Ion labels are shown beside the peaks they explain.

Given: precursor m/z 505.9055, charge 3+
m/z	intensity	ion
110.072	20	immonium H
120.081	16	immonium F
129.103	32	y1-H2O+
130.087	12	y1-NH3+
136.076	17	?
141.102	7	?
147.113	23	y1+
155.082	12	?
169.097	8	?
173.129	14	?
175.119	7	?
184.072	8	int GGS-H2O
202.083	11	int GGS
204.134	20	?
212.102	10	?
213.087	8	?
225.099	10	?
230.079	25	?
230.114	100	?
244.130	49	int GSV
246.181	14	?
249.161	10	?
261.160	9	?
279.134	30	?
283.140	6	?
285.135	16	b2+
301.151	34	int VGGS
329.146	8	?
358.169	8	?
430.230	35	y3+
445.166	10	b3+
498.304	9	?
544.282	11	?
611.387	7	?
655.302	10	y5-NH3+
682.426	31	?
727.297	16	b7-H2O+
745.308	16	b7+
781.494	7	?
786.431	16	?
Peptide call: FHC[Carbamidomethyl]VGGSVQNPE[Carbamidomethyl]K
Match probability: 0.75
Observed mass: 1514.695 Da

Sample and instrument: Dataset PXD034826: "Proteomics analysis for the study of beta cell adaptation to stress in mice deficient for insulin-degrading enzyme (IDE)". The sample was sourced from Mus musculus. Sample conditions: strain: NOD; material: pancreatic islets. The peptides result from digestion with trypsin. Spectrometer: timsTOF. Peaks come from MaxQuant's processed lists, in which most multiply charged fragments are given as 1+.